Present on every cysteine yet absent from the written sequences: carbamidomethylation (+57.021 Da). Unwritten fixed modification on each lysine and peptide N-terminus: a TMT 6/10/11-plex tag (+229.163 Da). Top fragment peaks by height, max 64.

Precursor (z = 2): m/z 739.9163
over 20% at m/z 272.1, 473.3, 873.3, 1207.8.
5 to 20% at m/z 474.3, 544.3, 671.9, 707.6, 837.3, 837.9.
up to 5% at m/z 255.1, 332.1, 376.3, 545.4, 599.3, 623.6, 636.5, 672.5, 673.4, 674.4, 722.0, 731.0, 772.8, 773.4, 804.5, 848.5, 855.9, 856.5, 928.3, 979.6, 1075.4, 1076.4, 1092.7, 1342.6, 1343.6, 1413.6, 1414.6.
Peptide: SIFTGLMIDPR, highly likely
Mods: only the fixed ones
Calculated monoisotopic mass: 1477.8166 Da
Precursor error: +1.0 ppm
Share of listed intensity explained: 53%
Backbone bonds with an ion: 4 of 10
From protein: WD repeat-containing protein 75 (WDR75, Q8IWA0)
Position in protein: 335-345
Taxon: Homo sapiens
Precursor neutral mass: 1477.818 Da
Peak identities: y2 272.1; b6 848.5; b7 979.6; b8 1092.7; b9 1207.8; a5 707.6

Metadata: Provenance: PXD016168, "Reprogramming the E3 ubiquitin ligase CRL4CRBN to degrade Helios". The biological source of the sample is Homo sapiens. Experimental condition: run type: fraction series; strain: Jurkat; material: cells; health: T-cell acute lymphoblastic leukemia cell line; time: 4 hours; tmt channels: vehicle (DMSO) x3, ALV1 1 µM, ALV2 1 µM; fraction: 7. enzyme=trypsin. Recorded with CID fragmentation (instrument: Orbitrap Fusion Lumos). Low-resolution MS/MS; allow 0.5 m/z on fragment masses.